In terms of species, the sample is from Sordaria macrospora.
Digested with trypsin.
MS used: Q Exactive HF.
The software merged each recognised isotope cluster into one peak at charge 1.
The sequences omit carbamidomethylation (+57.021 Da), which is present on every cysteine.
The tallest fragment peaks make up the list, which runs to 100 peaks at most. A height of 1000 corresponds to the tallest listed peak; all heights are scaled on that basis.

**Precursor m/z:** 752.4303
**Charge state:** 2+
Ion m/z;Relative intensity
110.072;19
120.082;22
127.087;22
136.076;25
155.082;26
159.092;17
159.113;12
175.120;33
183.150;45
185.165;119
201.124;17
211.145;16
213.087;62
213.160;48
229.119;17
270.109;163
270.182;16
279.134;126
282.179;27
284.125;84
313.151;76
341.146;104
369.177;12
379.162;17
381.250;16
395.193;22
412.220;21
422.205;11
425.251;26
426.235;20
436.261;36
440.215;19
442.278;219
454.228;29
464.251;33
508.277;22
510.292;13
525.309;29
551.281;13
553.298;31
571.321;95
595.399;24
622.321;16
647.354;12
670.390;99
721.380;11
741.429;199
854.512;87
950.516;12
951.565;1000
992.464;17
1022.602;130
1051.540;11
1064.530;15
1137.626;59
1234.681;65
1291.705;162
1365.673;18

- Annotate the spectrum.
  175.120 is y1 | 442.278 is y4 | 571.321 is y5 | 670.390 is y6 | 741.429 is y7 | 854.512 is y8 | 951.565 is y9 | 1022.602 is y10 | 1137.626 is y11 | 1234.681 is y12 | 1291.705 is y13 | 213.160 is b2 | 270.182 is b3 | 553.298 is b6 | 425.251 is y4-NH3 | 464.251 is b5-H2O | 185.165 is a2 | 127.087 is int(GP-CO) | 155.082 is int(GP) | 183.150 is int(PI-CO) | 201.124 is int(VE-CO) | 211.145 is int(PI) | 213.087 is int(PD) | 229.119 is int(VE) | 270.109 is int(GPD) | 284.125 is int(PDA) | 341.146 is int(GPDA) | 369.177 is int(VGPD) | 381.250 is int(PIAV) | 510.292 is int(PIAVE)

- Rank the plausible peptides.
  * LVGPDAPIAVEPGLR (confidence 99%)

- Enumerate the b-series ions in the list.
  b2, b3 and b6.

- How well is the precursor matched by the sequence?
  Using the theoretical m/z of 752.4301, one obtains an error of +0.2 ppm.